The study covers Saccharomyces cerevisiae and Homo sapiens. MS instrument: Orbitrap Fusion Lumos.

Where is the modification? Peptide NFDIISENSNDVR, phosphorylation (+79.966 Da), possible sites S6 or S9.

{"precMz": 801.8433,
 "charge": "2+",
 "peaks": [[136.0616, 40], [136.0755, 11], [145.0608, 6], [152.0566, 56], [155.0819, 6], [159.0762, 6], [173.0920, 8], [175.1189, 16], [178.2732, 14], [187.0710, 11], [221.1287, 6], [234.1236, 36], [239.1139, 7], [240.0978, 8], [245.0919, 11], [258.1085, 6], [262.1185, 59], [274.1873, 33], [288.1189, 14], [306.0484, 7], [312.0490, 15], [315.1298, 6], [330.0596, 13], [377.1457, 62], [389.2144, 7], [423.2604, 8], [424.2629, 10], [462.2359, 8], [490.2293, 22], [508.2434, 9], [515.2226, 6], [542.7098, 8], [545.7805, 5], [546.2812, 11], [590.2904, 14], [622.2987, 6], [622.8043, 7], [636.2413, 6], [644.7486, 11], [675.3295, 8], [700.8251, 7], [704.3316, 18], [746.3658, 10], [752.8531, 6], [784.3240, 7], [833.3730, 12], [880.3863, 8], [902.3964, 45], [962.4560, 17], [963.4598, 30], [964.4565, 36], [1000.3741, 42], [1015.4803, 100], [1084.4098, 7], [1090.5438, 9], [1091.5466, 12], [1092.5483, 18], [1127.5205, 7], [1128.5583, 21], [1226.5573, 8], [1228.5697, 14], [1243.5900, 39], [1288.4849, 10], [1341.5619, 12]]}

The modification resides on S6; written in full, NFDIIS[+79.9663]ENSNDVR. Putting the modification on S6 matches y5 at 590.2904, y6 at 704.3316 and y7 at 833.3730; putting it on S9 does not.

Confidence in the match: 99%
Annotation: 175.1189 [y1 +R], 274.1873 [y2 +V], 389.2144 [y3 +D], 590.2904 [y5 +SN], 704.3316 [y6 +N], 833.3730 [y7 +E], 1000.3741 [y8 +S[+79.9663]], 1341.5619 [y11 +DII], 262.1185 [b2 +NF], 377.1457 [b3 +D], 490.2293 [b4 +I], 902.3964 [y8-H3PO4], 1015.4803 [y9-H3PO4], 508.2434 [y9-H3PO4^2], 1128.5583 [y10-H3PO4], 1243.5900 [y11-H3PO4], 622.2987 [y11-H3PO4^2], 245.0919 [b2-NH3], 234.1236 [a2], 462.2359 [a4], 752.8531 [prec-H3PO4^2], 622.8043 [y11-H3PO4^2 M+1]